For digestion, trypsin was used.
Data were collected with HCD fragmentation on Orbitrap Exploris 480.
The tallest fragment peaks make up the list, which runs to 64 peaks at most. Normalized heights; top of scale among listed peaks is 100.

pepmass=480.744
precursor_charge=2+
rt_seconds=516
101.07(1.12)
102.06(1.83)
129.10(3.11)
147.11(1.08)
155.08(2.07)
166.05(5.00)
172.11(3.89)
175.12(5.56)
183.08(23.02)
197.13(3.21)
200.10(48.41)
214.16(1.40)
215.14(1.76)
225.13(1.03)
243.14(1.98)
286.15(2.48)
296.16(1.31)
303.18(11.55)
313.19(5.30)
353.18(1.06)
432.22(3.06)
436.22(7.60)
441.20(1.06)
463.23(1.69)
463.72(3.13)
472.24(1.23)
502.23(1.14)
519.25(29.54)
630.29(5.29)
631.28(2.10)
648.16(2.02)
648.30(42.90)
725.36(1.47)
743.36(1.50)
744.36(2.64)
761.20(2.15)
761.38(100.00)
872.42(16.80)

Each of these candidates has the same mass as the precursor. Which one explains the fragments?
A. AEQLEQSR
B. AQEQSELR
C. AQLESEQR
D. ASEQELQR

C - AQLESEQR. Matched b and y ions by option: 2 for A, 3 for B, 8 for C and 2 for D.

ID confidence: 0.99
Labelled peaks:
m/z 101.07: Imm-Q
m/z 102.06: Imm-E
m/z 172.11: a2
m/z 175.12: y1
m/z 183.08: b2-NH3
m/z 200.10: b2
m/z 286.15: y2-NH3
m/z 296.16: b3-NH3
m/z 303.18: y2
m/z 313.19: b3
m/z 432.22: y3
m/z 436.22: y7-H2O^2
m/z 502.23: y4-NH3
m/z 519.25: y4
m/z 630.29: y5-H2O
m/z 648.30: y5
m/z 743.36: y6-H2O
m/z 744.36: y6-NH3
m/z 761.38: y6
m/z 872.42: y7-NH3